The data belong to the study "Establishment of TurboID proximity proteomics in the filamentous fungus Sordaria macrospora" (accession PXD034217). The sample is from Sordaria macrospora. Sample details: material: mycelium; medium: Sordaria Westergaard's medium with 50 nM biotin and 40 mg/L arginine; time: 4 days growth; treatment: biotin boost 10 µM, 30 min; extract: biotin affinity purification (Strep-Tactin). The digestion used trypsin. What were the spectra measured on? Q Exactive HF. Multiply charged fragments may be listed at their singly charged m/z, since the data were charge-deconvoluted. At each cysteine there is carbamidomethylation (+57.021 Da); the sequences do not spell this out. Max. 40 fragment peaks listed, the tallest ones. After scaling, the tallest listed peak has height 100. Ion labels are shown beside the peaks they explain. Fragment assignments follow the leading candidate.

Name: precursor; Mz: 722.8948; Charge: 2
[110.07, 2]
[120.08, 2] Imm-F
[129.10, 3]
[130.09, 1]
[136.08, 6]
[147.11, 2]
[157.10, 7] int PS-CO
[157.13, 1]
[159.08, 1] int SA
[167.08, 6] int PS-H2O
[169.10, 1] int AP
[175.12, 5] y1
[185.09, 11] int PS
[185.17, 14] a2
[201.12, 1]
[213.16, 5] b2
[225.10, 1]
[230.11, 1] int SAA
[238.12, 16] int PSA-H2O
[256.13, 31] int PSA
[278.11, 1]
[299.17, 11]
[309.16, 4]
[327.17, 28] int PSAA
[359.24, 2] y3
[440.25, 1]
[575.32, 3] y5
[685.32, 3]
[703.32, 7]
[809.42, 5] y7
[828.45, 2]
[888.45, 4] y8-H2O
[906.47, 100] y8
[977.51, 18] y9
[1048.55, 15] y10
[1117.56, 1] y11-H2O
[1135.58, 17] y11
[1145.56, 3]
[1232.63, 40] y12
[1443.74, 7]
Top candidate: IVPSAAPSFSEALR
Confidence: 0.99
Chemical formula: C65H105N17O20
Precursor error: +2.0 ppm
Intensity explained: 85%
Backbone bonds with an ion: 9 of 13
Taxon: Sordaria macrospora
Observed mass: 1443.775 Da